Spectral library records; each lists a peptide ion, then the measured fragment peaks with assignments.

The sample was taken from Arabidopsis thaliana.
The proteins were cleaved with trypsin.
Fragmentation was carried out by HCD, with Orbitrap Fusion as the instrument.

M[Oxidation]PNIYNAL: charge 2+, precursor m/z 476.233
820.357 : 7 = b7
749.333 : 19 = b6
685.326 : 7 = b6-CH4SO
641.339 : 11
635.286 : 29 = b5
607.292 : 6 = a5
571.286 : 8 = b5-CH4SO
472.222 : 80 = b4
454.212 : 8 = b4-H2O
444.227 : 32 = a4
408.225 : 8 = b4-CH4SO
391.198 : 5 = internal NIY
390.208 : 9
389.703 : 8
367.146 : 5
359.139 : 12 = b3
325.188 : 10 = internal PNI
304.127 : 9
297.192 : 6
278.114 : 11 = internal YN
254.150 : 8
245.095 : 20 = b2
231.113 : 14
227.715 : 6
212.103 : 15 = internal PN
203.139 : 16 = y2
200.139 : 8
184.086 : 5
181.639 : 12
181.621 : 9
181.098 : 7 = b2-CH4SO
162.316 : 4
158.092 : 9
157.134 : 6
143.036 : 5
141.065 : 9
136.076 : 86 = immonium Y
132.833 : 5
132.102 : 74 = y1
120.080 : 22
110.071 : 11
102.055 : 8
87.055 : 22 = immonium N
86.096 : 100 = immonium L/I
86.091 : 9
84.044 : 6
ID confidence: 0.98

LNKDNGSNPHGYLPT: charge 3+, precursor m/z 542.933
1183.538 : 7
1055.449 : 6
988.672 : 6
940.436 : 9 = b9
914.391 : 7
843.406 : 6 = b8
705.842 : 24 = b13 2+
697.324 : 14 = b13-NH3 2+
692.344 : 13
691.844 : 12
683.336 : 7
649.301 : 42 = b12 2+
640.786 : 18 = b12-NH3 2+
640.296 : 8 = b12-H2O 2+
635.302 : 46
626.785 : 8
617.781 : 7
609.273 : 5
592.758 : 6
592.279 : 9
578.758 : 6
567.770 : 26 = b11 2+
559.258 : 12 = b11-NH3 2+
539.259 : 9 = b10 2+
536.924 : 7 = p-H2O 3+
535.738 : 13
525.262 : 10
521.737 : 11
511.225 : 7
499.239 : 6
471.255 : 8 = b4
455.203 : 7 = internal PHGY
454.211 : 11
387.224 : 6
351.815 : 7
331.234 : 12
311.697 : 5
284.197 : 11
228.134 : 13 = b2
226.118 : 6
217.118 : 100 = y2
199.108 : 26 = y2-H2O
181.640 : 11
181.622 : 12
173.131 : 4
139.711 : 5
134.197 : 4
132.534 : 3
130.049 : 7
129.102 : 28
110.071 : 12 = immonium H
ID confidence: 0.99

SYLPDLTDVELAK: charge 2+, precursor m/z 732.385
1213.667 : 6 = y11
1100.580 : 100 = y10
1082.571 : 3 = y10-H2O
1003.529 : 26 = y9
954.476 : 7
936.468 : 2
888.502 : 24 = y8
883.440 : 11
865.430 : 2
855.435 : 3
841.399 : 1
775.419 : 23 = y7
770.356 : 15
752.346 : 2
742.368 : 3
674.372 : 11 = y6
673.302 : 2
671.356 : 1
641.315 : 6 = internal PDLTDV
629.313 : 2
623.302 : 3
613.315 : 3
607.337 : 9 = y11 2+
559.345 : 11 = y5
558.275 : 5
550.796 : 57 = y10 2+
542.246 : 12 = internal PDLTD
541.790 : 6 = y10-H2O 2+
524.235 : 4
506.225 : 2
496.241 : 2
478.229 : 2
460.277 : 9 = y4
457.232 : 1 = internal DVEL
445.192 : 4 = internal DLTD
442.266 : 1 = y4-H2O
427.219 : 5 = internal PDLT
409.208 : 3
364.187 : 6 = b3
346.177 : 1 = b3-H2O
344.146 : 2 = internal DVE
331.234 : 6 = y3
326.171 : 12 = internal LPD
319.165 : 2
298.176 : 2
251.103 : 83 = b2
229.119 : 2 = internal DL
223.108 : 99 = a2
218.150 : 6 = y2
213.087 : 22 = internal PD
211.144 : 2 = internal LP
201.124 : 2 = y2-NH3
187.107 : 1
185.092 : 6 = internal PD-CO
183.149 : 1 = internal LP-CO
181.623 : 2
178.086 : 2
175.119 : 1
147.113 : 4 = y1
136.076 : 5 = immonium Y
130.086 : 2 = y1-NH3
129.102 : 3 = y1-H2O
122.283 : 3
120.081 : 2
ID confidence: 0.99

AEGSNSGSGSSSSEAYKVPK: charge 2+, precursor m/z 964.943
1685.736 : 7 = b18
1667.708 : 6 = b18-H2O
1485.643 : 4
1470.708 : 11 = y15
1383.680 : 18 = y14
1341.593 : 5
1326.660 : 11 = y13
1295.510 : 4 = b15
1239.623 : 17 = y12
1227.556 : 11
1209.542 : 6
1182.600 : 6 = y11
1140.519 : 18
1122.499 : 7
1095.573 : 8 = y10
1083.498 : 11
1065.485 : 5
1041.438 : 4
1008.536 : 7 = y9
996.464 : 17
978.457 : 4
946.935 : 4
939.445 : 8
921.490 : 5 = y8
864.904 : 5 = y18 2+
852.413 : 10
765.374 : 7
705.432 : 8 = y6
678.344 : 5
634.393 : 9 = y5
568.202 : 5
529.189 : 4 = b6-NH3
511.180 : 6
471.331 : 11 = y4
462.270 : 6 = internal AYKV
459.185 : 4 = b5
441.172 : 4 = b5-H2O
439.157 : 4
424.146 : 4
414.162 : 5
391.235 : 4 = internal YKV
370.137 : 4
346.135 : 6 = internal GSNS
345.140 : 4 = b4
343.235 : 18 = y3
328.126 : 5
327.130 : 4 = b4-H2O
292.166 : 11 = internal YK
288.119 : 4 = internal SEA
259.103 : 4 = internal GSN
258.108 : 9 = b3
256.092 : 4
253.082 : 5
244.165 : 100 = y2
226.154 : 20 = y2-H2O
202.082 : 9 = internal SN
201.087 : 17 = b2
181.639 : 4
181.619 : 4
173.091 : 11 = a2
147.112 : 13 = y1
136.075 : 5 = immonium Y
130.086 : 4 = y1-NH3
129.102 : 30 = y1-H2O
ID confidence: 0.99

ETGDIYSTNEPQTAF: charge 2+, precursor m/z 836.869
1471.485 : 11
1412.701 : 11
1110.451 : 39 = b10
1092.453 : 25 = b10-H2O
1074.440 : 12
921.422 : 15
740.326 : 11
679.299 : 27 = b6
661.279 : 24 = b6-H2O
651.301 : 13 = a6
634.281 : 12
615.291 : 11
595.238 : 23
563.284 : 58 = y5
548.195 : 12
545.275 : 29 = y5-H2O
542.123 : 11
516.232 : 33 = b5
498.219 : 38 = b5-H2O
491.227 : 10
488.238 : 23 = a5
470.226 : 49
432.175 : 18 = internal STNE
403.147 : 35 = b4
398.204 : 21 = internal PQTA
385.136 : 77 = b4-H2O
359.192 : 15
357.141 : 14
355.162 : 10 = internal EPQ
345.145 : 10
339.132 : 13
338.170 : 11 = y3
327.167 : 45 = internal PQT
309.156 : 100 = internal PQT-H2O
293.113 : 11
277.158 : 10
274.101 : 10 = internal TGD
237.123 : 35 = y2
231.097 : 11 = b2
226.119 : 80 = internal PQ
213.087 : 15 = b2-H2O
203.104 : 9 = a2
198.123 : 10 = internal PQ-CO
185.093 : 18
181.629 : 43
173.092 : 30 = internal TA
173.075 : 8
166.086 : 62 = y1
145.097 : 20 = internal TA-CO
139.423 : 10
136.075 : 16 = immonium Y
120.081 : 23 = immonium F
115.474 : 7
115.086 : 9
115.058 : 5
104.036 : 5
100.544 : 6
ID confidence: 0.99

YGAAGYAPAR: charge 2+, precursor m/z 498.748
833.422 : 44 = y9
776.401 : 25 = y8
737.343 : 2
736.327 : 9
705.365 : 64 = y7
665.291 : 4
634.448 : 5
634.328 : 100 = y6
577.311 : 24 = y5
564.245 : 4
454.710 : 3
435.199 : 5
420.191 : 3 = b5
414.245 : 32 = y4
397.218 : 3 = y4-NH3
392.192 : 5 = a5
375.163 : 3
363.165 : 3 = b4
358.181 : 4
343.208 : 23 = y3
335.170 : 6 = a4
326.181 : 22 = y3-NH3
318.143 : 6
292.129 : 48 = b3
289.168 : 3
283.176 : 3
257.123 : 3 = internal GAAG
247.108 : 7
234.145 : 2
233.094 : 6
229.129 : 3 = y2-NH3
221.092 : 84 = b2
219.112 : 2
200.138 : 3
200.102 : 6 = internal GAA
197.128 : 4
193.097 : 15 = a2
185.092 : 6
181.636 : 5
175.119 : 11 = y1
173.092 : 11
172.109 : 2
169.133 : 2
169.097 : 4 = internal AP
167.081 : 5
148.075 : 5
147.113 : 3
145.097 : 4
143.081 : 5 = internal AA
136.075 : 95 = immonium Y
130.086 : 3
129.102 : 9
129.066 : 5 = internal GA
115.086 : 7 = internal AA-CO
113.845 : 2
112.086 : 3 = immonium R-NH3
102.055 : 4
101.071 : 4 = internal GA-CO
91.054 : 2
86.096 : 5
84.081 : 6
84.044 : 4
ID confidence: 0.99